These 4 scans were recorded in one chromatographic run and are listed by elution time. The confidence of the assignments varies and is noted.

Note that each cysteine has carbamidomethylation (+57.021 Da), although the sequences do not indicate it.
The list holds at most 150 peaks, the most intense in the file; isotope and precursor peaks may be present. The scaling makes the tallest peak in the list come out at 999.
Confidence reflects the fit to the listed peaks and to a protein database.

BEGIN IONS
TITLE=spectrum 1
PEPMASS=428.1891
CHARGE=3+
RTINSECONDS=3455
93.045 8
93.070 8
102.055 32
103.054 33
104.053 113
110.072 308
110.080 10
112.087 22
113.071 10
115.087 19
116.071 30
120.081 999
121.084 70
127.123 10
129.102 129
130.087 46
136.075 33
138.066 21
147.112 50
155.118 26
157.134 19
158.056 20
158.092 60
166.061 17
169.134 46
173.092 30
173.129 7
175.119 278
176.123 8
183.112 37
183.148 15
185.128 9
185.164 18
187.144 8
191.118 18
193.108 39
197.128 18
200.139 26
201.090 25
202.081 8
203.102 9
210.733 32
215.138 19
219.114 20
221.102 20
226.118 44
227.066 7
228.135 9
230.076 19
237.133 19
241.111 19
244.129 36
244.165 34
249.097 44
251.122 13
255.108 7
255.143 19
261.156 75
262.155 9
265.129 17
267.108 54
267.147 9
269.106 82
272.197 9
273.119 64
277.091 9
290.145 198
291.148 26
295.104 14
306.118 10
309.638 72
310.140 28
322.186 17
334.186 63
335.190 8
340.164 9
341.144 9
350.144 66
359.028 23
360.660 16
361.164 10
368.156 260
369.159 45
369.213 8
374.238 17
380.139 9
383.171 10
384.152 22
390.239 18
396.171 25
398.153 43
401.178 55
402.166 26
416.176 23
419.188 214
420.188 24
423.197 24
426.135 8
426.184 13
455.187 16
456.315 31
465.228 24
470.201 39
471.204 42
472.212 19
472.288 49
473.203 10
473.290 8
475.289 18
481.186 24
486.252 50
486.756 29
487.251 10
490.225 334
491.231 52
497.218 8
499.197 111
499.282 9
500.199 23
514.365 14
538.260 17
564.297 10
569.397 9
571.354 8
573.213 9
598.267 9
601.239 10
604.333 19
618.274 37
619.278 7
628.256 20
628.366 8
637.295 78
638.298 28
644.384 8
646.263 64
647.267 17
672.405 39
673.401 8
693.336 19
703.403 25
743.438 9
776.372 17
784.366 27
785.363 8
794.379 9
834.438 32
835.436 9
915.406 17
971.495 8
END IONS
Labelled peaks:
| m/z | ion |
|---|---|
| 102.06 | E immonium |
| 104.05 | M immonium |
| 110.07 | H immonium |
| 112.09 | R-NH3 immonium |
| 120.08 | F immonium |
| 121.08 | F immonium isotope |
| 158.09 | y1-NH3+ |
| 175.12 | y1+ |
| 176.12 | y1+ isotope |
| 203.10 | a2+ |
| 241.11 | int HM-CO |
| 249.10 | int EH-H2O |
| 267.11 | int EH |
| 269.11 | int HM |
| 273.12 | y2-NH3+ |
| 290.15 | y2+ |
| 291.15 | y2+ isotope |
| 340.16 | a3+ |
| 350.14 | b3-H2O+ |
| 368.16 | b3+ |
| 369.16 | b3+ isotope |
| 416.18 | y3-NH3+ |
| 426.18 | int MFF |
| 471.20 | a4+ |
| 472.21 | y4-H2O+ |
| 473.20 | y4-NH3+ |
| 481.19 | b4-H2O+ |
| 490.23 | y4+ |
| 491.23 | y4+ isotope |
| 497.22 | b8++ |
| 499.20 | b4+ |
| 500.20 | b4+ isotope |
| 618.27 | a5+ |
| 619.28 | a5+ isotope |
| 628.26 | b5-H2O+ |
| 637.30 | y5+ |
| 638.30 | y5+ isotope |
| 646.26 | b5+ |
| 647.27 | b5+ isotope |
| 784.37 | y6+ |
| 785.36 | y6+ isotope |
| 915.41 | y7+ |
Best match: TEHMFFGE[+14.0157]DR (0.65); else other (0.35)

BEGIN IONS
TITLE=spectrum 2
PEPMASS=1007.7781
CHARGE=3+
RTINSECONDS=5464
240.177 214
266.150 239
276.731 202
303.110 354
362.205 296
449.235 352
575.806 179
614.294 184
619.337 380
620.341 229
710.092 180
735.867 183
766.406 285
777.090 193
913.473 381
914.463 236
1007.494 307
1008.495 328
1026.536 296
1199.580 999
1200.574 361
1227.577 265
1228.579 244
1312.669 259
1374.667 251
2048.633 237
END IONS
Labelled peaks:
| m/z | ion |
|---|---|
| 362.21 | y4+ |
| 449.24 | y5+ |
| 619.34 | y7+ |
| 620.34 | y7+ isotope |
| 766.41 | y8+ |
| 913.47 | y9+ |
| 1312.67 | y13+ |
Best match: GM[+15.9949]ASMHCSANTDKN[+0.9840]GENTAIFFGLSGTGK as its M+1 isotope (0.45); else GM[+15.9949]ASMHCSAN[+0.9840]TDKNGENTAIFFGLSGTGK as its M+1 isotope (0.05); else GM[+15.9949]ASMHCSANTDKNGEN[+0.9840]TAIFFGLSGTGK as its M+1 isotope (0.05); else other (0.45)

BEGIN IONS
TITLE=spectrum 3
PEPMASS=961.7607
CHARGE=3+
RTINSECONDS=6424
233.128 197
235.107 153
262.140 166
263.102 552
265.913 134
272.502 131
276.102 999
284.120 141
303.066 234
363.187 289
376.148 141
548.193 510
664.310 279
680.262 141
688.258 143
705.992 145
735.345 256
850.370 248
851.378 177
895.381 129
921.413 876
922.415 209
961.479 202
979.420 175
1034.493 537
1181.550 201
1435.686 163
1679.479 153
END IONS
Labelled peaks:
| m/z | ion |
|---|---|
| 235.11 | a2+ |
| 262.14 | y2+ |
| 263.10 | b2+ |
| 363.19 | y3+ |
| 376.15 | int PYD |
| 548.19 | int PYDGD |
| 664.31 | y6+ |
| 735.35 | y7+ |
| 850.37 | y8+ |
| 851.38 | y8+ isotope |
| 895.38 | b7+ |
| 921.41 | y9+ |
| 922.42 | y9+ isotope |
| 979.42 | b8-NH3+ |
| 1034.49 | y10+ |
| 1181.55 | y11+ |
Best match: DFIQNNYTPYDGDASFLADATEATDK as its M+1 isotope (0.90)

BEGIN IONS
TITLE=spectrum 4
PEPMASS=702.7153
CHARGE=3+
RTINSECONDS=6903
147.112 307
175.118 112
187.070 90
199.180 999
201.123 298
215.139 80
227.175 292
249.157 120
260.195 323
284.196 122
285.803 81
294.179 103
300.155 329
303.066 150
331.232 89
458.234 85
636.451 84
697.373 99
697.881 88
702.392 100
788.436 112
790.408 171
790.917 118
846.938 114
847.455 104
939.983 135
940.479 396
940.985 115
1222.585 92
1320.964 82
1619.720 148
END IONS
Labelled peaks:
| m/z | ion |
|---|---|
| 147.11 | y1+ |
| 187.07 | int GE |
| 199.18 | a2+ |
| 227.18 | b2+ |
| 260.20 | y2+ |
| 284.20 | b3+ |
| 300.16 | int LGE |
| 331.23 | y3+ |
| 697.37 | y11++ |
| 697.88 | y11++ isotope |
| 790.41 | y13++ |
| 846.94 | y14++ |
| 939.98 | y16++ |
| 940.48 | y16++ isotope |
| 940.99 | y16++ 2nd isotope |
Best match: LLGEIADYFRPIQEEALK as its M+1 isotope (0.90)

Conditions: Sample conditions: organism: human gut metagenome; material: feces. Protein digestion was performed with trypsin. Spectrometer: Q Exactive HF.